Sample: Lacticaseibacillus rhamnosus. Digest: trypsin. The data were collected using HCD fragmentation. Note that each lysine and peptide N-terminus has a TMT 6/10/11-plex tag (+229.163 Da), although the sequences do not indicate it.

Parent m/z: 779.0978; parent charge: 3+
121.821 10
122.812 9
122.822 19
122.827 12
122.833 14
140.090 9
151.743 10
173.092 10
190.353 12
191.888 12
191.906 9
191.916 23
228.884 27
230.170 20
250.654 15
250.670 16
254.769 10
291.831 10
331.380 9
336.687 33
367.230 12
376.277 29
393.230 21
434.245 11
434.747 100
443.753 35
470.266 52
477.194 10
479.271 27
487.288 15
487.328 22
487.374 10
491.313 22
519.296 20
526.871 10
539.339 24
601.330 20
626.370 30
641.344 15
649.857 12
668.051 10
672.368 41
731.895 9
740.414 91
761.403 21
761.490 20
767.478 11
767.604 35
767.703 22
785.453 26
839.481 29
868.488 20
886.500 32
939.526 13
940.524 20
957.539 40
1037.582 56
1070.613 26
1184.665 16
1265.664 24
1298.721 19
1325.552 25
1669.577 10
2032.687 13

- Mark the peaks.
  [(376.277, "y1"), (539.339, "y2"), (626.370, "y3"), (740.414, "y4"), (839.481, "y5"), (940.524, "y6"), (1037.582, "y7"), (519.296, "y7 2+"), (1265.664, "y9"), (367.230, "b1"), (601.330, "b3"), (672.368, "b4"), (336.687, "b4 2+"), (785.453, "b5"), (393.230, "b5 2+"), (886.500, "b6"), (443.753, "b6 2+"), (957.539, "b7"), (479.271, "b7 2+"), (1070.613, "b8"), (1184.665, "b9"), (649.857, "b10 2+"), (868.488, "b6-H2O"), (434.747, "b6-H2O 2+"), (939.526, "b7-H2O"), (470.266, "b7-H2O 2+"), (641.344, "b10-NH3 2+"), (173.092, "int TA"), (230.170, "whole tag")]

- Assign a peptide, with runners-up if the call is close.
  HAYALTAINNPTVNSYK
Confidence in the match: almost certain, 99%
Could also be: nothing close

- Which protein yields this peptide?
  Glutamine synthetase (glnA, Q9RDW7), residues 283 to 299.

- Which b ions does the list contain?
  b1, b3, b4, b5, b6, b7, b8, b9 and b10.